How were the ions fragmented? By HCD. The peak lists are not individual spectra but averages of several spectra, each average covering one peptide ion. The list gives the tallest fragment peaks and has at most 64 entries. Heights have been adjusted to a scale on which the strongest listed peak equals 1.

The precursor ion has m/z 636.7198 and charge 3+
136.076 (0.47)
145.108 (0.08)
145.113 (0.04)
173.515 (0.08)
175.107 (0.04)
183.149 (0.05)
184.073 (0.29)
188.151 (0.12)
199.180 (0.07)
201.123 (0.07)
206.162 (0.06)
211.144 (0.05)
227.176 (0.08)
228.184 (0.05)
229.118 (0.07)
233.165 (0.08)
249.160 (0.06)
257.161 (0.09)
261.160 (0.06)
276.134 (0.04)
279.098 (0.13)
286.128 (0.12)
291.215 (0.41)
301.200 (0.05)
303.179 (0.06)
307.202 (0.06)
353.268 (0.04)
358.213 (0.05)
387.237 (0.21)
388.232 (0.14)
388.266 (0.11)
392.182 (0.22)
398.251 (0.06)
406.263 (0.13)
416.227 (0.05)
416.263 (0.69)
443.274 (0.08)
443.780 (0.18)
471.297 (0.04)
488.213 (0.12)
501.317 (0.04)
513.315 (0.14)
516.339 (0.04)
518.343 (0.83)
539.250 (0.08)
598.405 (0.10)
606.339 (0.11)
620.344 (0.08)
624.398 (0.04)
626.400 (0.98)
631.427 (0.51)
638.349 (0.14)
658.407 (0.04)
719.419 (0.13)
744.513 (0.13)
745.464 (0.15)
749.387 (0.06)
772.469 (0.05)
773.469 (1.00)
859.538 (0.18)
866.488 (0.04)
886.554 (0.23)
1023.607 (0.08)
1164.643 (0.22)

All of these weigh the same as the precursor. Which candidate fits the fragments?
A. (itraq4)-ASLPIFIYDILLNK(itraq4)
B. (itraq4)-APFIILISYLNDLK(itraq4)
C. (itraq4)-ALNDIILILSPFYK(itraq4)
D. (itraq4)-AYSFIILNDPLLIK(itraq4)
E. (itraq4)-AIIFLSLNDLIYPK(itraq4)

Answer: A

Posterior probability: 99%
Identified fragments:
* 136.076 = imm(Y)
* 145.108 = whole tag
* 183.149 = LP-CO internal
* 188.151 = a1
* 199.180 = IL-CO internal
* 201.123 = SL internal
* 211.144 = LP internal
* 227.176 = IL internal
* 229.118 = DI internal
* 233.165 = IF-CO internal
* 261.160 = IF internal
* 279.098 = YD internal
* 291.215 = y1
* 303.179 = b2
* 358.213 = PIF internal
* 388.232 = y2-NH3
* 388.266 = a3
* 392.182 = IYD internal
* 398.251 = b3-H2O
* 416.263 = b3
* 471.297 = LPIF internal
* 501.317 = y3-NH3
* 513.315 = b4
* 518.343 = y3
* 539.250 = FIYD internal
* 598.405 = a5
* 626.400 = b5
* 631.427 = y4
* 744.513 = y5
* 745.464 = a6
* 749.387 = PIFIYD internal
* 773.469 = b6
* 859.538 = y6
* 886.554 = b7
* 1164.643 = b9